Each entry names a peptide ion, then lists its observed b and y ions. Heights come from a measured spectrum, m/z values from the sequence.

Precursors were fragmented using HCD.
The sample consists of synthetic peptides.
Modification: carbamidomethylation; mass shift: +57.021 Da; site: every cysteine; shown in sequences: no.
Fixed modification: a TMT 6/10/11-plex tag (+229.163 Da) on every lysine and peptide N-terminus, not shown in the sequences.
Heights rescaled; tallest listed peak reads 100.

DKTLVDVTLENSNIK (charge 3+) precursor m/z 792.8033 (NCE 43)
[
345.197 : 11 b1
351.731 : 3 b2++
376.276 : 37 y1
402.255 : 17 b3++
458.797 : 21 b4++
489.360 : 11 y2
508.331 : 11 b5++
565.845 : 100 b6++
603.403 : 5 y3
615.379 : 9 b7++
665.903 : 5 b8++
690.435 : 5 y4
702.455 : 2 b2
787.454 : 2 y12++
803.503 : 3 b3
804.478 : 5 y5
916.587 : 2 b4
933.520 : 3 y6
1015.655 : 2 b5
1046.604 : 1 y7
1130.682 : 7 b6
]

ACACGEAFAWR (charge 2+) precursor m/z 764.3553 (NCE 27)
[
175.119 : 100 y1
301.207 : 74 b1
361.198 : 16 y2
432.235 : 13 y3
461.238 : 28 b2
532.275 : 24 b3
579.304 : 13 y4
650.341 : 86 y5
692.306 : 24 b4
749.327 : 14 b5
836.405 : 24 y7
878.370 : 78 b6
949.407 : 52 b7
996.436 : 25 y8
1067.473 : 24 y9
1096.475 : 32 b8
1167.512 : 56 b9
1227.503 : 38 y10
1353.592 : 19 b10
]

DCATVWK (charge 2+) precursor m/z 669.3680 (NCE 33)
[
345.197 : 80 b1
376.276 : 86 y1
505.228 : 31 b2
562.355 : 100 y2
576.265 : 33 b3
661.423 : 32 y3
677.313 : 57 b4
762.471 : 28 y4
776.381 : 63 b5
833.508 : 15 y5
962.460 : 19 b6
993.539 : 25 y6
]

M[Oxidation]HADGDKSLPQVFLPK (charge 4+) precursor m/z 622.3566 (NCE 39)
[
237.168 : 17 y2++
257.636 : 3 b2++
293.154 : 2 b3++
350.668 : 3 b4++
376.276 : 23 y1
377.206 : 2 b1
410.550 : 4 b7+++
436.692 : 2 b6++
439.560 : 16 b8+++
473.328 : 100 y2
477.255 : 15 b9+++
509.606 : 2 b10+++
514.265 : 3 b2
552.292 : 7 b11+++
585.315 : 2 b12+++
586.413 : 8 y3
615.321 : 2 b7++
658.837 : 6 b8++
700.329 : 2 b4
715.379 : 26 b9++
733.481 : 5 y4
827.935 : 12 b11++
832.549 : 1 y5
872.377 : 1 b6
877.469 : 5 b12++
]